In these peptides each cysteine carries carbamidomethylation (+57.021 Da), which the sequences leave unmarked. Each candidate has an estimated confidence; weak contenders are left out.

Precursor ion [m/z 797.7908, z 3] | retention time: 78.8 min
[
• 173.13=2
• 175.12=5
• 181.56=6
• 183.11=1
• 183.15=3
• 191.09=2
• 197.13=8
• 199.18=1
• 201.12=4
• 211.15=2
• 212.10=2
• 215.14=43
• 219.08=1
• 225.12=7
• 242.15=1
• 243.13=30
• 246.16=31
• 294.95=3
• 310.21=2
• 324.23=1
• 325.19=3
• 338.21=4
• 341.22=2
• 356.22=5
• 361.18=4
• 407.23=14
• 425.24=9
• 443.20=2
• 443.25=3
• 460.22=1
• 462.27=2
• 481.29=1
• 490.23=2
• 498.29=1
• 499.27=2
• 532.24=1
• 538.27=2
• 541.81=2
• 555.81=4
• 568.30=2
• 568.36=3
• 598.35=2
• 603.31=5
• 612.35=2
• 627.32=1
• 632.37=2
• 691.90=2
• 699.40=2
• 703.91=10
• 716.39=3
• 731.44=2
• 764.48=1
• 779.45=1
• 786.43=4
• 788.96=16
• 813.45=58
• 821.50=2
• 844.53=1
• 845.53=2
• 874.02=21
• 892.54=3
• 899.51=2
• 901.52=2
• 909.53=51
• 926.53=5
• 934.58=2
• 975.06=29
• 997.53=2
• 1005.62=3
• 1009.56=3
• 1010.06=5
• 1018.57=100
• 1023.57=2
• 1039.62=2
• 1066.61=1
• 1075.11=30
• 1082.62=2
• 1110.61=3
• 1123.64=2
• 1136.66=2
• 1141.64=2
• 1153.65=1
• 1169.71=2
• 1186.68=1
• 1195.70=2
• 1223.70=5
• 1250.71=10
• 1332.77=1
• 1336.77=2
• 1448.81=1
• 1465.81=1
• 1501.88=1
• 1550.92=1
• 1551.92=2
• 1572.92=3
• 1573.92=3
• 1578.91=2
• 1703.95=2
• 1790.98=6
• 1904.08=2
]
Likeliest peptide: ELISMAK(ac)K(ac)RPNIIPIIEDAR
Est. probability: 90%
Also possible: none found
Modified residues: acetylation on K7 and acetylation on K8
Calculated monoisotopic mass: 2390.3356 Da
Error: +6.3 ppm
Share of listed intensity explained: 83%
Backbone bonds with an ion: 18 of 19
Protein: rRNA 2'-O-methyltransferase fibrillarin (NOP1, P15646)
Species: Saccharomyces cerevisiae
Order not shown by the fragments: E1-L2
Peak identities: 173.13 -> internal IS-CO; 175.12 -> y1; 183.11 -> internal IS-H2O; 183.15 -> internal IP-CO; 191.09 -> internal SM-CO; 201.12 -> internal IS; 211.15 -> internal IP; 212.10 -> internal PN; 215.14 -> a2; 219.08 -> internal SM; 225.12 -> b2-H2O; 242.15 -> internal AK(ac); 243.13 -> b2; 246.16 -> y2; 324.23 -> internal IIP; 325.19 -> internal PNI; 338.21 -> b3-H2O; 341.22 -> internal K(ac)K(ac); 356.22 -> b3; 361.18 -> y3; 407.23 -> y7(2+); 425.24 -> b4-H2O; 443.25 -> b4; 460.22 -> internal SMAK(ac); 481.29 -> internal RPNI; 490.23 -> y4; 568.30 -> internal PIIED; 568.36 -> internal AK(ac)K(ac)R; 603.31 -> y5; 627.32 -> b6-H2O; 703.91 -> y12(2+); 716.39 -> y6; 788.96 -> y13(2+); 813.45 -> y7; 874.02 -> y14(2+); 909.53 -> y15(2+); 926.53 -> y8; 975.06 -> y16(2+); 1009.56 -> y17-H2O(2+); 1010.06 -> y17-NH3(2+); 1018.57 -> y17(2+); 1039.62 -> y9; 1075.11 -> y18(2+); 1123.64 -> b9-H2O; 1141.64 -> b9; 1153.65 -> y10; 1250.71 -> y11; 1448.81 -> b12-NH3; 1465.81 -> b12; 1550.92 -> a13; 1551.92 -> a13 13C; 1578.91 -> b13

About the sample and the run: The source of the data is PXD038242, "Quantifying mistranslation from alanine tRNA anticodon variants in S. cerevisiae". Material from Saccharomyces cerevisiae was analysed. The study measures how much alanine is wrongly incorporated into yeast proteins when cells express one of 57 alanine tRNAs with altered anticodons. Each strain carries a single-copy plasmid with one tRNA variant under doxycycline induction, and the proteome is analysed by LC-MS/MS to detect substitutions of the codon-specified amino acid by alanine. Sample conditions: material: cells; medium: medium lacking leucine and uracil. Enzyme: trypsin. Instrument used: Orbitrap Eclipse. Fragmentation used: HCD.